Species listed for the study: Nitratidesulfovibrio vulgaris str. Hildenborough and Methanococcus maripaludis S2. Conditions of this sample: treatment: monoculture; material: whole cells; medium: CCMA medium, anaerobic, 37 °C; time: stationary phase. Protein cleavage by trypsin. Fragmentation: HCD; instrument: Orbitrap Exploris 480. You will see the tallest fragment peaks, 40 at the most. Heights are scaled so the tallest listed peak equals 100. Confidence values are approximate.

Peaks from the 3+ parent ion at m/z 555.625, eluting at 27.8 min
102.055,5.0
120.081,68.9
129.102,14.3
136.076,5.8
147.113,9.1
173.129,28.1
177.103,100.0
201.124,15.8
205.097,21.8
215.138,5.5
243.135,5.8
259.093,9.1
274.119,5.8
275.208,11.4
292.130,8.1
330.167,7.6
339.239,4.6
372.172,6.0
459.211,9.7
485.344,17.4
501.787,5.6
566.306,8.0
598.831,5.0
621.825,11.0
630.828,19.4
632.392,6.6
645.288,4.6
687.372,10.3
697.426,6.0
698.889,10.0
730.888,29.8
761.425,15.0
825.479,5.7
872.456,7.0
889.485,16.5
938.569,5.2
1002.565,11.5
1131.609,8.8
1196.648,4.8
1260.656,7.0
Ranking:
#1 GFSLEELQEM[Oxidation]PIKK [99%]
Calculated mass: 1663.8491 Da | Intensity explained: 97% | Backbone bonds with an ion: 10 of 13 | Protein: Small ribosomal subunit protein uS19 (rps19, Q6LX07) | Organism: Methanococcus maripaludis | Precursor neutral mass: 1663.853 Da
Annotation: 102.055 imm. E; 120.081 imm. F; 129.102 y1-H2O; 147.113 y1; 173.129 internal SL-CO; 177.103 a2; 201.124 internal SL; 205.097 b2; 215.138 internal LE-CO; 243.135 internal LE; 259.093 internal EE; 274.119 b3-H2O; 275.208 y2; 292.130 b3; 330.167 internal SLE; 339.239 internal PIK; 459.211 internal SLEE; 485.344 y4; 501.787 y8++; 566.306 y9++; 598.831 y10-CH4SO++; 621.825 y10-H2O++; 630.828 y10++; 645.288 b6-H2O; 687.372 y11++; 697.426 y6-CH4SO; 698.889 y12-CH4SO++; 730.888 y12++; 761.425 y6; 825.479 y7-CH4SO; 872.456 y7-NH3; 889.485 y7; 938.569 y8-CH4SO; 1002.565 y8; 1131.609 y9; 1196.648 y10-CH4SO; 1260.656 y10